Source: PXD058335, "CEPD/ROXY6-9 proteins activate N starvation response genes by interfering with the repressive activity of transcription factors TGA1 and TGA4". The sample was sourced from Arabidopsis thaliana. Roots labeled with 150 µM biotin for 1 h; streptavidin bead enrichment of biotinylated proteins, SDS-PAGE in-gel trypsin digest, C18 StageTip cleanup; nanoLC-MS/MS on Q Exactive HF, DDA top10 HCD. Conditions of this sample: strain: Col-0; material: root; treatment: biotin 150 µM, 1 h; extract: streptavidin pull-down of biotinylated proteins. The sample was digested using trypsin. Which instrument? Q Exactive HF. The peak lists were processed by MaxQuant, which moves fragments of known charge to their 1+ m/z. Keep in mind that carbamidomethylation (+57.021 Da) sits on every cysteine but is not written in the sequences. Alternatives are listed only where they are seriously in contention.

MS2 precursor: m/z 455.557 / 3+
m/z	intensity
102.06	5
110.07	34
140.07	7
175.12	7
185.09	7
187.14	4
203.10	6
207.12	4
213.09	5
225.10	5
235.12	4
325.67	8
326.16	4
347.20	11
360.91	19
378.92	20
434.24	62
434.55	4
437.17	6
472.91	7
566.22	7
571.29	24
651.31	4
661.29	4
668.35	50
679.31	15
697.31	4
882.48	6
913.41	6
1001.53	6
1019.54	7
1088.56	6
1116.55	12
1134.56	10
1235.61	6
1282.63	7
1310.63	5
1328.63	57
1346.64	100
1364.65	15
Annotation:
mz,ion
175.12,y1 +R
347.20,y3 +AT
434.24,y4 +S
571.29,y5 +H
668.35,y6 +P
882.48,y8 +TL
1019.54,y9 +H
1134.56,y10 +S[Formyl]
1235.61,y11 +T
697.31,b6
325.67,y6-H2O++
326.16,y6-NH3++
1001.53,y9-H2O
1116.55,y10-H2O
213.09,b2-H2O
566.22,b5-H2O
679.31,b6-H2O
913.41,b8-H2O
102.06,a1
203.10,a2
1364.65,prec
207.12,int. PH-CO
225.10,int. HS
235.12,int. PH
110.07,H immonium
Rank 1: ETS[Formyl]HTLPHSATR
Posterior probability: 80%
Runners-up: other (20%)
Measured neutral mass: 1363.649 Da